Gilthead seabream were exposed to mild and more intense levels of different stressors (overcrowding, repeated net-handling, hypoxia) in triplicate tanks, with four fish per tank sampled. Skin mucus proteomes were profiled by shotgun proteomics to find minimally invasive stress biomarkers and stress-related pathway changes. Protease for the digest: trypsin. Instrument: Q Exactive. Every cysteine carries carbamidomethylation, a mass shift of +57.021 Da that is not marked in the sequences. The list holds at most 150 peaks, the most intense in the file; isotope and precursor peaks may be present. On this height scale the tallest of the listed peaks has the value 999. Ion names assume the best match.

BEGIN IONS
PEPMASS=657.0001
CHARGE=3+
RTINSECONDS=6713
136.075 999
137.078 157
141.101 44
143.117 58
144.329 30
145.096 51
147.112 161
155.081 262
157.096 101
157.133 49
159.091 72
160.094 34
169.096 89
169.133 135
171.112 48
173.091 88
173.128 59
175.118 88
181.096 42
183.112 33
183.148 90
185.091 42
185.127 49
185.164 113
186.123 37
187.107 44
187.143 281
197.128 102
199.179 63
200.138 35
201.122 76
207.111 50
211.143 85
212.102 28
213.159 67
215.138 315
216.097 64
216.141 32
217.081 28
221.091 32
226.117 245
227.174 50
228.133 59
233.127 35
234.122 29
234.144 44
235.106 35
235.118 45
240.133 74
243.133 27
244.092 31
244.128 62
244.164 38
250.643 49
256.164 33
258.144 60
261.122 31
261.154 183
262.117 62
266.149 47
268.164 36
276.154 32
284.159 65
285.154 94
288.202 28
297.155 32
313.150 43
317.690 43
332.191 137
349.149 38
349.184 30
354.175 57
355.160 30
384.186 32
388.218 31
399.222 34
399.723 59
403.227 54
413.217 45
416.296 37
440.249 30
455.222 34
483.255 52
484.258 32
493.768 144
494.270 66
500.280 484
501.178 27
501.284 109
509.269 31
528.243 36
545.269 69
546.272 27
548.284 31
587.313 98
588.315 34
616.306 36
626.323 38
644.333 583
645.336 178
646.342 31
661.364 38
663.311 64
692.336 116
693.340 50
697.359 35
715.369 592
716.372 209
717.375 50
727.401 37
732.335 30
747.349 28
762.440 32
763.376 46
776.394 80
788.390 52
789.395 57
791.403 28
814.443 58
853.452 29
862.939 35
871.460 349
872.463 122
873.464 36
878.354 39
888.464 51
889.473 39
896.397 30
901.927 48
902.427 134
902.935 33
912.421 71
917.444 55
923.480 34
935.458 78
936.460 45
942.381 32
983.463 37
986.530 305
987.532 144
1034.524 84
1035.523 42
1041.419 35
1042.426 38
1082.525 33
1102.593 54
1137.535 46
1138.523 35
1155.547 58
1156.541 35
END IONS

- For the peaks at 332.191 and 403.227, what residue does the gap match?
  The peaks are 71.036 apart, matching alanine (A) with residue mass 71.037.

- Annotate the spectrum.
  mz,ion
147.11,y1 +K
261.15,y2 +N
332.19,y3 +A
403.23,y4 +A
500.28,y5 +P
250.64,y5++
587.31,y6 +S
644.33,y7 +G
715.37,y8 +A
814.44,y9 +V
871.46,y10 +G
1034.52,y11 +Y
173.09,b2 +AT
244.13,b3 +A
440.25,b5 +PV
788.39,b8 +SFN
935.46,b9 +F
1155.55,b11 +YG
483.26,y5-NH3
285.15,y6-H2O++
626.32,y7-H2O
697.36,y8-H2O
349.18,y8-H2O++
853.45,y10-H2O
155.08,b2-H2O
226.12,b3-H2O
509.27,b6-H2O
917.44,b9-H2O
1137.54,b11-H2O
1138.52,b11-NH3
145.10,a2
141.10,int. AP-CO
143.12,int. VA-CO
157.10,int. GV
169.10,int. AP
169.13,int. PV-CO
171.11,int. VA
185.09,int. SP
187.11,int. VS
197.13,int. PV
207.11,int. SF-CO
216.10,int. AGS
221.09,int. YG
228.13,int. GVA
234.12,int. FN-CO
235.11,int. SF
240.13,int. PAA
262.12,int. FN
266.15,int. PVS-H2O
268.16,int. APV
284.16,int. PVS
313.15,int. AGSP
349.15,int. SFN
354.18,int. PAAN
545.27,int. PVSFN
692.34,int. PVSFNF
136.08,immonium Y
137.08,immonium Y iso1
484.26,y5-NH3 iso1
501.28,y5 iso1
546.27,int. PVSFN iso1
588.32,y6 iso1
645.34,y7 iso1
646.34,y7 iso2
693.34,int. PVSFNF iso1
716.37,y8 iso1
717.38,y8 iso2
872.46,y10 iso1
873.46,y10 iso2
936.46,b9 iso1
1035.52,y11 iso1
1156.54,b11 iso1

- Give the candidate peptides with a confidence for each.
  ATAPVSFNFYGVAGSPAANK - 99%

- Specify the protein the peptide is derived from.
  BRO1 domain-containing protein BROX (BROX, A0A671XG44), residues 12 to 31.